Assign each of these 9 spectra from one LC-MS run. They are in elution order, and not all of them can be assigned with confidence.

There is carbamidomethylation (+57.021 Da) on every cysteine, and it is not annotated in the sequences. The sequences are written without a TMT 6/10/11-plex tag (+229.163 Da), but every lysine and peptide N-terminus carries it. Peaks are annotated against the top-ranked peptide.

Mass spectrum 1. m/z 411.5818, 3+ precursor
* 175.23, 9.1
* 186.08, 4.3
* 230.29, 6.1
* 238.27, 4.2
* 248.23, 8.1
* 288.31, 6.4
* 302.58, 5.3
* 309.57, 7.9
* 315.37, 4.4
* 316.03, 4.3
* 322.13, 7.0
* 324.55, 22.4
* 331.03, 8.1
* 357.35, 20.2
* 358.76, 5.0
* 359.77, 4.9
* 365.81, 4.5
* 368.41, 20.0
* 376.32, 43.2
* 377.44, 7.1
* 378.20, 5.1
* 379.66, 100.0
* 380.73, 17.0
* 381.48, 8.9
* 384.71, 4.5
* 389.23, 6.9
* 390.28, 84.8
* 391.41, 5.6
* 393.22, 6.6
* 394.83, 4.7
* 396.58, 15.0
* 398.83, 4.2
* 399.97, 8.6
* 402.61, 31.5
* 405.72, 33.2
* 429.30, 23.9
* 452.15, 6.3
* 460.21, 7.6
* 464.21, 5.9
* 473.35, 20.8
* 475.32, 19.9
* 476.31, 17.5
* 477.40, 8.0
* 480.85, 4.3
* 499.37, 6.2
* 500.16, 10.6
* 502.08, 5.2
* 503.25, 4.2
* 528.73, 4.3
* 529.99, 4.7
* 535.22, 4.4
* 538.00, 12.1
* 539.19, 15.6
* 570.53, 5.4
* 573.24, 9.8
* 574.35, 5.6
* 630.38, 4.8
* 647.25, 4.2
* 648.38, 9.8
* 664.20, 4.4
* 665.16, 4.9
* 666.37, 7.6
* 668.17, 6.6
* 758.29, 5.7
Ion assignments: none made
Ranked matches: unassigned

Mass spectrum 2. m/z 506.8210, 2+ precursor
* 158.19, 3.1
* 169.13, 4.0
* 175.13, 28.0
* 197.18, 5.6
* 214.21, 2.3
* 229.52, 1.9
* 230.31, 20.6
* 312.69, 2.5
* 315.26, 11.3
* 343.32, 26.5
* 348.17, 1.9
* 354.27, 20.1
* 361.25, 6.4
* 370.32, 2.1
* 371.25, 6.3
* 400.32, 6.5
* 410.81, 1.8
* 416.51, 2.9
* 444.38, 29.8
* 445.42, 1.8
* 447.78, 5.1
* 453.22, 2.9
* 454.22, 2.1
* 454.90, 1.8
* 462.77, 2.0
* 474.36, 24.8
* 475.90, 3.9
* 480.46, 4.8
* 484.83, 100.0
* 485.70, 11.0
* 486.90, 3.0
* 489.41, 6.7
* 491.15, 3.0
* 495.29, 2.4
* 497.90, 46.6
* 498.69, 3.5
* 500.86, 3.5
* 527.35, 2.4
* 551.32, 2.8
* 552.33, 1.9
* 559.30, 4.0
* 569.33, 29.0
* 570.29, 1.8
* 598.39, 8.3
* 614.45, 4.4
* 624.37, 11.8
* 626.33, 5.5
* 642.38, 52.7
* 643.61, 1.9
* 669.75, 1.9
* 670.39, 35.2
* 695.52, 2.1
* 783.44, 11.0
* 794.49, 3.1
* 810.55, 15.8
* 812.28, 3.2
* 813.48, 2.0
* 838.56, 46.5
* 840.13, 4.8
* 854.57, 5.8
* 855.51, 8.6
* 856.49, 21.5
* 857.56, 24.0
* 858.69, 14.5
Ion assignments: 158.19 [y1-17], 175.13 [y1], 315.26 [a1], 343.32 [b1], 354.27 [y3-17], 371.25 [y3], 444.38 [b2], 445.42 [b2 M+1], 497.90 [precursor-18^2+], 551.32 [y5-18], 569.33 [y5], 570.29 [y5 M+1], 614.45 [a4], 624.37 [b4-18], 642.38 [b4], 670.39 [y6], 810.55 [a6], 838.56 [b6]
Ranked matches:
1) LTPTPVR | outside chance, 25%
2) ITPTPVR | outside chance, 25%
I/L variants: identical fragment masses.

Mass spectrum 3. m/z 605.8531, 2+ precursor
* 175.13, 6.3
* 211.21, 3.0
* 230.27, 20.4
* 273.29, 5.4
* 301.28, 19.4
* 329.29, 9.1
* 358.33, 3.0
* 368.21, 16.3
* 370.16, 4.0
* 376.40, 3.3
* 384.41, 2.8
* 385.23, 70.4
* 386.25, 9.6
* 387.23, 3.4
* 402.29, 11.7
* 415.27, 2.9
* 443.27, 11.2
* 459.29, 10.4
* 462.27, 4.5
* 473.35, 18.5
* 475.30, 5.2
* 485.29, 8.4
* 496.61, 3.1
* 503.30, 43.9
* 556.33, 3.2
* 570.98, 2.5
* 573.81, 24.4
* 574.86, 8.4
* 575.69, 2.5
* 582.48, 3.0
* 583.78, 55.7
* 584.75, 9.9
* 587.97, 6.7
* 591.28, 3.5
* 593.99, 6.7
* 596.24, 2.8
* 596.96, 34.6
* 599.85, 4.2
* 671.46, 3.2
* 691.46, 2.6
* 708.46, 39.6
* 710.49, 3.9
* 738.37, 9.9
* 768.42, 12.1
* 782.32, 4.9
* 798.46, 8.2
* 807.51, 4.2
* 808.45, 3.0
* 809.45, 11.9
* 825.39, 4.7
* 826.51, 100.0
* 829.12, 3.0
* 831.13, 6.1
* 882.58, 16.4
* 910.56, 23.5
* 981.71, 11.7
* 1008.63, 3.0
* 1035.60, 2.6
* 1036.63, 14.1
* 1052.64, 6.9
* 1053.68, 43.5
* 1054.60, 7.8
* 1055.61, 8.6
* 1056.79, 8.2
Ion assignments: 175.13 [y1], 273.29 [a1], 301.28 [b1], 368.21 [y3-17], 384.41 [b2-18], 385.23 [y3], 386.25 [y3 M+1], 402.29 [b2], 475.30 [a3], 485.29 [b3-18], 503.30 [b3], 582.48 [b4-18], 596.96 [precursor-18^2+], 691.46 [y6-17], 708.46 [y6], 798.46 [a6], 809.45 [y7], 826.51 [b6], 910.56 [y8], 1008.63 [a8], 1036.63 [b8]
Ranked matches:
1) ATTPPEPLR | probable, 90%
Calculated monoisotopic mass: 1209.6920 Da
Bonds covered: 5 of 8
Source protein: Uncharacterized protein (PAPYR_2490, A0ABQ8UQD2)

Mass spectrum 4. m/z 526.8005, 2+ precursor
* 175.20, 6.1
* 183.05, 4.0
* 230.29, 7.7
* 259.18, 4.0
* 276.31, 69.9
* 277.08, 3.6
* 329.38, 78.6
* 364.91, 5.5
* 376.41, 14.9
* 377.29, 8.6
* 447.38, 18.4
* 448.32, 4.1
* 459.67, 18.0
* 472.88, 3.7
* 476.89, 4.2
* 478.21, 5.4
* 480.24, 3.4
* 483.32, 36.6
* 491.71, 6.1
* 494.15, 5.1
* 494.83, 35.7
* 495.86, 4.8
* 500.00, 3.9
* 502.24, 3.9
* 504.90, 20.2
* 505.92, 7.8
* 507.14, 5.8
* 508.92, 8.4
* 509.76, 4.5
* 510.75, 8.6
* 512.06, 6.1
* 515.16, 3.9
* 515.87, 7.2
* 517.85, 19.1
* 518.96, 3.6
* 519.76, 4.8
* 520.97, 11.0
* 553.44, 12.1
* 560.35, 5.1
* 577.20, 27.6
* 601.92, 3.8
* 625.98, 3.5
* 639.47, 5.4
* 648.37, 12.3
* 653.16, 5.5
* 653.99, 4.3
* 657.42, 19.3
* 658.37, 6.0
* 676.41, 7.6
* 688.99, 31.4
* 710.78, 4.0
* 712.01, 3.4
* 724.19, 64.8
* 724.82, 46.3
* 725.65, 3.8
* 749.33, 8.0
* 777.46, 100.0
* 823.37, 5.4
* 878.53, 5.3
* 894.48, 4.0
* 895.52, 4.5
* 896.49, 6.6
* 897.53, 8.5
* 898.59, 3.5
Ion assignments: 175.20 [y1], 259.18 [y2-17], 276.31 [y2], 478.21 [b2], 517.85 [precursor-18^2+], 577.20 [b3], 648.37 [b4], 676.41 [y6], 777.46 [b5], 878.53 [b6]
Ranked matches:
1) FTVAETR | favoured, 70%

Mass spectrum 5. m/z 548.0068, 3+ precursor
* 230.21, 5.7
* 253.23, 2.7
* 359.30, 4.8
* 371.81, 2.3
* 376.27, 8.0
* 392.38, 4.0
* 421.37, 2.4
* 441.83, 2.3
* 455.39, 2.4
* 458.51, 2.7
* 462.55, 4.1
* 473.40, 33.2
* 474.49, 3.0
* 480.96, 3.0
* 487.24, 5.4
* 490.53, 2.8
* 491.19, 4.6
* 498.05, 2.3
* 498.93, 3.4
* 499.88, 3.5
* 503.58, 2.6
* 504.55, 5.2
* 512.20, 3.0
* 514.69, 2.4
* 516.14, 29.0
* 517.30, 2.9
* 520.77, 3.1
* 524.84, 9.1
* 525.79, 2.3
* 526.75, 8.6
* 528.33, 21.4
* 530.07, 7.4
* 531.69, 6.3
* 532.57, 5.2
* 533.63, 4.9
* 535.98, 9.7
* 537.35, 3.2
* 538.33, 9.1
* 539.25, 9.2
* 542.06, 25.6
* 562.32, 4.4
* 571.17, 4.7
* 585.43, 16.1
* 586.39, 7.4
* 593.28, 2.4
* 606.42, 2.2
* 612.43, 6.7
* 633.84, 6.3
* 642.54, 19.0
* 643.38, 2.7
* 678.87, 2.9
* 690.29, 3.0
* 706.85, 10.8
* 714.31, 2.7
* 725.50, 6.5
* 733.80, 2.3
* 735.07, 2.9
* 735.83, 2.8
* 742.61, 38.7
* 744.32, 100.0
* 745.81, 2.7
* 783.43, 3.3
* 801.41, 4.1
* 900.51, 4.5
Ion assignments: none made
Ranked matches: unidentified

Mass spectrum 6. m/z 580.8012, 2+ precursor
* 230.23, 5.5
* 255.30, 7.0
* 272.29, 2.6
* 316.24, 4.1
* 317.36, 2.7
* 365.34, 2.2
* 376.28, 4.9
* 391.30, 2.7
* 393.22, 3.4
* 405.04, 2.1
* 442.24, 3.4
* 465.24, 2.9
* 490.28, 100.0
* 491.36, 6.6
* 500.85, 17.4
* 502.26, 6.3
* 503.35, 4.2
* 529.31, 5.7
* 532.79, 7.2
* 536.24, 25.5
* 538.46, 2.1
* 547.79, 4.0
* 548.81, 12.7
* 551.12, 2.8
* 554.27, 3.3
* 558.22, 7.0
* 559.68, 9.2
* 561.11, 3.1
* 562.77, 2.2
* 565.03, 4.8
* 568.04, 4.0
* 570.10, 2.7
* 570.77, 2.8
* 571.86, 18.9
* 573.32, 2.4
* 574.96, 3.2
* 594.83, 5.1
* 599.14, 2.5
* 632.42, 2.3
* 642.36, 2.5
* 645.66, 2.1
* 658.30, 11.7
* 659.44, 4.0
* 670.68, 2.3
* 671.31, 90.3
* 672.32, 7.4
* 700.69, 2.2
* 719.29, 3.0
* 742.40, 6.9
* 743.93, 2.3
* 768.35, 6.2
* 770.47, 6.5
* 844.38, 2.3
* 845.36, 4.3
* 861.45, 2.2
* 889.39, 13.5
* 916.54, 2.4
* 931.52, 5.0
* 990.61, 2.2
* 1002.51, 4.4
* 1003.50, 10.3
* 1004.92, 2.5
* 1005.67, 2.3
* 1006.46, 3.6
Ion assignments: none made
Ranked matches: none found

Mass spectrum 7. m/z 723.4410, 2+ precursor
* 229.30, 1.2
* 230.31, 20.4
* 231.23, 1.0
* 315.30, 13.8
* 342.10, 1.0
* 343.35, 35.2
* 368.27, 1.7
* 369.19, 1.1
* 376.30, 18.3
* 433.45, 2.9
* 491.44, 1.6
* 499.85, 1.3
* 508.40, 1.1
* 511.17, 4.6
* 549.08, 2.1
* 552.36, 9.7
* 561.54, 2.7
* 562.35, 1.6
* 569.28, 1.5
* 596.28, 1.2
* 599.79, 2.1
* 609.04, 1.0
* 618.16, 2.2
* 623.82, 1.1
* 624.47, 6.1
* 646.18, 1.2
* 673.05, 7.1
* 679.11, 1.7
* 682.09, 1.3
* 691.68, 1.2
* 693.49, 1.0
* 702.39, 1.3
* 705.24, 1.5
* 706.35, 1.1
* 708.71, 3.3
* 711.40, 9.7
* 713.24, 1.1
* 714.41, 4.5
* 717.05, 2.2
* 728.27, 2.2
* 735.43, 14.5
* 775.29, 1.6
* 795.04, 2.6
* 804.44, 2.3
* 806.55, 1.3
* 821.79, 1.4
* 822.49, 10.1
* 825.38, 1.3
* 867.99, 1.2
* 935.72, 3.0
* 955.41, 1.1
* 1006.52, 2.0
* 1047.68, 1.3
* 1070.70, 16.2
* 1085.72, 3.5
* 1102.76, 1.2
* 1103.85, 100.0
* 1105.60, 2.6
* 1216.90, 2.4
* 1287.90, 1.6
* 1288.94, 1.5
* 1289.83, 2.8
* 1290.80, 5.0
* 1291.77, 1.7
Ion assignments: 315.30 [a1], 343.35 [b1], 376.30 [y1], 511.17 [b3], 552.36 [y8^2+], 624.47 [b4], 711.40 [b5], 714.41 [precursor-18^2+], 735.43 [y4], 804.44 [y5-18], 822.49 [y5], 935.72 [y6], 1070.70 [b8], 1085.72 [y8-18], 1103.85 [y8]
Ranked matches:
1) IPALSPFDK | secure, 98%
Calculated monoisotopic mass: 1444.8695 Da
Bonds covered: 5 of 8
Source protein: Coiled-coil domain-containing protein (DUF2037) (PAPYR_3287, A0ABQ8UQC3)

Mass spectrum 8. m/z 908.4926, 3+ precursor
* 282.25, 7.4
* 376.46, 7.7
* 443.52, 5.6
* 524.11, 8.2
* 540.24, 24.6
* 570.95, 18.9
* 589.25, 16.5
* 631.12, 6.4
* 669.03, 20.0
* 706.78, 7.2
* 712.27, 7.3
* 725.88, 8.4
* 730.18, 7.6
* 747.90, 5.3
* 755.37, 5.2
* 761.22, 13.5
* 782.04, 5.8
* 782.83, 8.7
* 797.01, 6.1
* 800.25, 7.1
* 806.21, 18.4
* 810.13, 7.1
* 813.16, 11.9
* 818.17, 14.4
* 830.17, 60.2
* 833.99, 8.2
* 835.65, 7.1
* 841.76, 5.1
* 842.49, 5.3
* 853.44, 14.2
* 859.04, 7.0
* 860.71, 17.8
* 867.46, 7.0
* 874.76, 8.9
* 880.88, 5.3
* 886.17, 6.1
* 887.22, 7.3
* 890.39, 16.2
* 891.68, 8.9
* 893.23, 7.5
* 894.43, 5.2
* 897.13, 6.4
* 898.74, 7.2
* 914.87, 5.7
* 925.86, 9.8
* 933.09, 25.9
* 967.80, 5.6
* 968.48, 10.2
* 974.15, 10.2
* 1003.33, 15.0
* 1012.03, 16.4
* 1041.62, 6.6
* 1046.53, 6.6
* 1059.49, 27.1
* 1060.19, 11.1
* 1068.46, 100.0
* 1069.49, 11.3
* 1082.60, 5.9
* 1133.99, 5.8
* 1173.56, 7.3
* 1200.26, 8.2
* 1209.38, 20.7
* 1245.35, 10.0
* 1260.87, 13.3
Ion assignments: none made
Ranked matches: unidentified

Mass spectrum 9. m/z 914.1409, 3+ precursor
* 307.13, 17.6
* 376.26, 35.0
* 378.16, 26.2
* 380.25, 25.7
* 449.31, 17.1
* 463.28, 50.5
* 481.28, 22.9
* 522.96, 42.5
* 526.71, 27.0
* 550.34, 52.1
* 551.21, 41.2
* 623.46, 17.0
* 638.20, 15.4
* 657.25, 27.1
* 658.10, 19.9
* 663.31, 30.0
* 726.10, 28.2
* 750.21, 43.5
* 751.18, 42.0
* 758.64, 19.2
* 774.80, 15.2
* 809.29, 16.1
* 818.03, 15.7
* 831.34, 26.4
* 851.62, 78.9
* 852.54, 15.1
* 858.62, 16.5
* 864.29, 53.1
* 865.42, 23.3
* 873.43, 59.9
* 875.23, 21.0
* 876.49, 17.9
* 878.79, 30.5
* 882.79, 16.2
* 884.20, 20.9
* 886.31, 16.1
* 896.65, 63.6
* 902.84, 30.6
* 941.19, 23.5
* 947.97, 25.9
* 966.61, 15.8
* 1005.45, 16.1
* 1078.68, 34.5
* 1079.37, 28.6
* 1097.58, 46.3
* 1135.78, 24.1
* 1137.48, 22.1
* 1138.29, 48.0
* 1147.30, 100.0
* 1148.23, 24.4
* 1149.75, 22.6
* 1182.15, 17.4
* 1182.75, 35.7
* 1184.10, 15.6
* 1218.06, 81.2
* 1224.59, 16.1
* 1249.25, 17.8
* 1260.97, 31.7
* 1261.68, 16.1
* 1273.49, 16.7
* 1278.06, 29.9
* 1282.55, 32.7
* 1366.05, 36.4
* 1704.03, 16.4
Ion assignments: none made
Ranked matches: none found

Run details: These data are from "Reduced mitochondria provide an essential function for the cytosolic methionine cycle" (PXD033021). Sampled organism(s): Paratrimastix pyriformis. The sample: material: cells; tmt channels: differential centrifugation subcellular fractions (LOPIT). Proteins were proteolysed with trypsin. The mass spectrometer used was Orbitrap Fusion, with CID as the fragmentation method. Expect fragment mass errors of up to 0.5 m/z.